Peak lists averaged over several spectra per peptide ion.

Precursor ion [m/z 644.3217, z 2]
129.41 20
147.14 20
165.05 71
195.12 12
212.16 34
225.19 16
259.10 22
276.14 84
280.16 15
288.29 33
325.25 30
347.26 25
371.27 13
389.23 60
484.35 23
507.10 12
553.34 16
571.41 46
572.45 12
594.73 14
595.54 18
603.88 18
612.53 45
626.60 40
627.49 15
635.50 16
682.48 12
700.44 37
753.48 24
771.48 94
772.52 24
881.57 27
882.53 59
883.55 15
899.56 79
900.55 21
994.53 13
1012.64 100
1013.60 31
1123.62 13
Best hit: M[Oxidation]QLQAESHSLK, 0.99
Formula: C53H90N16O19S; Monoisotopic mass: 1286.6289 Da; Explained intensity: 70%; Bonds covered: 8 of 10; Stretches of unproven order: M1-Q2, S9-L10
Fragment matches: 1012.64 = y9, 771.48 = y7, 276.14 = b2, 899.56 = y8, 389.23 = b3, 882.53 = y8-NH3, 571.41 = y5, 700.44 = y6, 1013.60 = y9 iso1, 881.57 = y8-H2O, 347.26 = y3, 753.48 = y7-H2O, 772.52 = y7 iso1, 484.35 = y4, 259.10 = b2-NH3, 900.55 = y8 iso1, 147.14 = y1, 635.50 = prec-H2O(2+), 553.34 = y5-H2O, 883.55 = y8-NH3 iso1, 1123.62 = b10-H2O or y10-NH3, 994.53 = y9-H2O, 371.27 = b3-H2O, 572.45 = y5 iso1, 507.10 = y9(2+), 682.48 = y6-H2O

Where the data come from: The material is from Zea mays. Peptide fragmentation: HCD. MS2 resolution: low (0.5 m/z tolerance).